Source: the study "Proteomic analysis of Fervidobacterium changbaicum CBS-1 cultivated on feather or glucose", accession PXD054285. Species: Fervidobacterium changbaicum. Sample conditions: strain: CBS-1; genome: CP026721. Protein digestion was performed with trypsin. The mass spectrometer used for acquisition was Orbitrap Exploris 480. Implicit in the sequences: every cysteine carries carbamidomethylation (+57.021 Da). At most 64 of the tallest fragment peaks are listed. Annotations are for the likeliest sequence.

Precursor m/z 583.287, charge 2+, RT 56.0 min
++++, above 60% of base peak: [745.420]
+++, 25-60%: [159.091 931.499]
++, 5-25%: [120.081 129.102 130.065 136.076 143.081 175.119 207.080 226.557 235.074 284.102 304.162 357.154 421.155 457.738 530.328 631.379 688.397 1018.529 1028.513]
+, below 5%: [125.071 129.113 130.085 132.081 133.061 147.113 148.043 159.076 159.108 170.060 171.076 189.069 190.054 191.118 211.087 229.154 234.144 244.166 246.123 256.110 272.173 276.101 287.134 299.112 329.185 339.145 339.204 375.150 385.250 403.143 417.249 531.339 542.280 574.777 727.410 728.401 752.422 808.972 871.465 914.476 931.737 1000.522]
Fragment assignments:
129.113: R immonium
159.076: int GT
159.091: W immonium
171.076: b(2)-CH4SO
175.119: y(1)
207.080: a(2)
235.074: b(2)
287.134: y(2)-NH3
304.162: y(2)
357.154: b(3)-CH4SO
403.143: b(3)-H2O
417.249: y(3)
421.155: b(3)
457.738: y(8)-NH3(2+)
530.328: y(4)
574.777: parent-NH3(2+)
631.379: y(5)
688.397: y(6)
727.410: y(7)-H2O
728.401: y(7)-NH3
745.420: y(7)
914.476: y(8)-NH3
931.499: y(8)
1000.522: y(9)-H2O
1018.529: y(9)
Putative peptide: M[Oxidation]SWGGTLIER 0.99
PTMs: oxidation on M1
Share of listed intensity explained: 69%
Bond coverage: 9 of 9
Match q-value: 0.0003
Source protein: Peptide ABC transporter substrate-binding protein (CBS1_06675, A0ABX5QSF3)
Position in protein: 63-72
Species: Fervidobacterium changbaicum
Neutral mass: 1164.559 Da
Termini: one end was not made by the enzyme